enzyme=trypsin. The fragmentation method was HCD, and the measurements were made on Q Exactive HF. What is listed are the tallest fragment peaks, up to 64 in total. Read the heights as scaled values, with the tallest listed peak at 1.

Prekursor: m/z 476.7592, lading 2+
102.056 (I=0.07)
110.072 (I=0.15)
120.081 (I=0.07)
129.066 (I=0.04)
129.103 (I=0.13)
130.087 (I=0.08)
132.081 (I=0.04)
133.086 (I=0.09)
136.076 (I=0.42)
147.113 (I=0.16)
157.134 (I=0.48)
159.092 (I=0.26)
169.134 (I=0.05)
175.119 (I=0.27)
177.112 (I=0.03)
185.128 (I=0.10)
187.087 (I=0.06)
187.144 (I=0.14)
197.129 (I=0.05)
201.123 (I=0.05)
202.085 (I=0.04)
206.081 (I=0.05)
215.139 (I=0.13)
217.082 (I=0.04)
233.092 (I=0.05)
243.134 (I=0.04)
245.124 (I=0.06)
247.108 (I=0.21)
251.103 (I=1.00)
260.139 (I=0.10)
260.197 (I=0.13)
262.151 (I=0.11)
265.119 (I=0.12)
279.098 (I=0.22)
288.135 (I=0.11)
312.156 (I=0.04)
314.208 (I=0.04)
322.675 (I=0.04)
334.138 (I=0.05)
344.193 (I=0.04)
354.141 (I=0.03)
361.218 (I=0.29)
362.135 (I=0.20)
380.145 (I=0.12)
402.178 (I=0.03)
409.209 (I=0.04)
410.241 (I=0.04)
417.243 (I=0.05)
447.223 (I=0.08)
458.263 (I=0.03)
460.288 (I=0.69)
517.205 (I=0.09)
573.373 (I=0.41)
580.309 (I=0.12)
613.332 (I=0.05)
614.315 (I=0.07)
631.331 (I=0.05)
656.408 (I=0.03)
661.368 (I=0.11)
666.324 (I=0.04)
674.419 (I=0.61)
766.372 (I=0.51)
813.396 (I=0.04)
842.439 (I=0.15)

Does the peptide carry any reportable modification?
None.

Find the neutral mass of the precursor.
It is 951.504 Da, since (m/z − 1.00728) × 2 gives that value.

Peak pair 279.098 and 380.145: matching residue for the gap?
For a gap of 101.047, the match is threonine (T), with residue mass 101.048.

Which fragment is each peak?
y1 175.119 | y2 262.151 | y3 361.218 | y4 460.288 | y5 573.373 | y6 674.419 | b2 279.098 | b3 380.145 | y2-17 245.124 | y3-17 344.193 | y6-18 656.408 | y7-18(2+) 410.241 | b3-18 362.135 | a2 251.103 | internal-TL-28 187.144 | internal-TL-18 197.129 | internal-TL 215.139 | internal-YT-18 247.108 | internal-YT 265.119 | internal-TLV 314.208 | Y immonium 136.076

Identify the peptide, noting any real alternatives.
* DYTLVVSR | 99%

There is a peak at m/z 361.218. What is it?
What appears at m/z 361.218 is y3, namely the last 3 residues (VSR), charge 1+.

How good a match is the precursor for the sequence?
Error +1.4 ppm vs. calculated m/z 476.7585.

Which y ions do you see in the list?
y1, y2, y3, y4, y5 and y6.

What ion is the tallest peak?
At m/z 251.103 the ion is a2, which denotes the first 2 residues (DY), charge 1+, minus CO.